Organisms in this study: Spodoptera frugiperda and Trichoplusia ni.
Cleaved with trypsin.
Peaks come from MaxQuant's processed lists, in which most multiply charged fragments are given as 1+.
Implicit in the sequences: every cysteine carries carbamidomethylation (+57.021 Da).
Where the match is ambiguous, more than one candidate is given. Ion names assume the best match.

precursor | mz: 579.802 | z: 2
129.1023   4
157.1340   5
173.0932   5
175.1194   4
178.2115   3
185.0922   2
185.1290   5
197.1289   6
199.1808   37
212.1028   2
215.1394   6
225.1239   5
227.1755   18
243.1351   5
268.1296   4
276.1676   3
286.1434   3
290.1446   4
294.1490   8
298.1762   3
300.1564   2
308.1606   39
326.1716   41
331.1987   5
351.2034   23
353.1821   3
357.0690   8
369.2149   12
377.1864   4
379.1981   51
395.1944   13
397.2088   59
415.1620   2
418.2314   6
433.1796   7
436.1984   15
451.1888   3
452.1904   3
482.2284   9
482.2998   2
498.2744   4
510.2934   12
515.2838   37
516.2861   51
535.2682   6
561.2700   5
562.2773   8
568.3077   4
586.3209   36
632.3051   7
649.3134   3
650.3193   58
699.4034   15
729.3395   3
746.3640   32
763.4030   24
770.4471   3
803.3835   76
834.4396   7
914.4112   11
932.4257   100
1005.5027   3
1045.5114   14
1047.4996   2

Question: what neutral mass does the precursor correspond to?
Evaluating 2 × (m/z − 1.00728) gives 1157.589 Da.

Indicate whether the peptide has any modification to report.
None to report.

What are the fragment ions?
y8 932.4257, y7 803.3835, int(LEGP) 397.2088, a2 199.1808, y6 746.3640, b2 227.1755, y3 436.1984, y9 1045.5114, b5 510.2934, y8-18 914.4112, y4 535.2682, y1 175.1194, y5 649.3134, y6-17 729.3395, y2 276.1676, a5 482.2998, int(LEG) 300.1564

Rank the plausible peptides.
- ILEGPNVCTR: good
- LLEGPNVCTR: speculative
I/L variants: identical fragment masses.

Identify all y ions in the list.
y1, y2, y3, y4, y5, y6, y7, y8 and y9.

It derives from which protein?
LOW QUALITY PROTEIN: protein draper-like (LOC113500799, A0A7E5WA27, Trichoplusia ni), residues 18 to 27 (shared; other genes: 2).

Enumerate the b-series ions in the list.
b2 and b5.

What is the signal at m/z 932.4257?
You are looking at y8 at m/z 932.4257, which corresponds to the last 8 residues (EGPNVCTR), charge 1+.